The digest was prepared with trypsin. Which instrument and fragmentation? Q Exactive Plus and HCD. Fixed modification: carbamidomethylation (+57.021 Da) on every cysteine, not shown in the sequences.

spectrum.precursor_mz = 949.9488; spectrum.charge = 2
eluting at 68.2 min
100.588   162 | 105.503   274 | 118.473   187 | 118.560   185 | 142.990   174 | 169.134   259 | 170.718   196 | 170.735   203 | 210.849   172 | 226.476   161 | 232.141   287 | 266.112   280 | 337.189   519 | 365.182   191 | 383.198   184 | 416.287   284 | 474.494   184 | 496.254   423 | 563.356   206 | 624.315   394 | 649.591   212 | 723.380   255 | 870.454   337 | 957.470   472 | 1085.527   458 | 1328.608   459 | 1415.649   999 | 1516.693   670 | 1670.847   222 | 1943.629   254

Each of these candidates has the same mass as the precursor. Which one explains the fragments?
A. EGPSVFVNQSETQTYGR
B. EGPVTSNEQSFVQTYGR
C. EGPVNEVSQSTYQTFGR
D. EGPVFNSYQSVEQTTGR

EGPVTSNEQSFVQTYGR, listed as B.

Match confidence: 0.99
Assignments: 232.141 is y2, 496.254 is y4, 624.315 is y5, 723.380 is y6, 870.454 is y7, 957.470 is y8, 1085.527 is y9, 1328.608 is y11, 1415.649 is y12, 1516.693 is y13, 383.198 is b4, 266.112 is b3-H2O, 365.182 is b4-H2O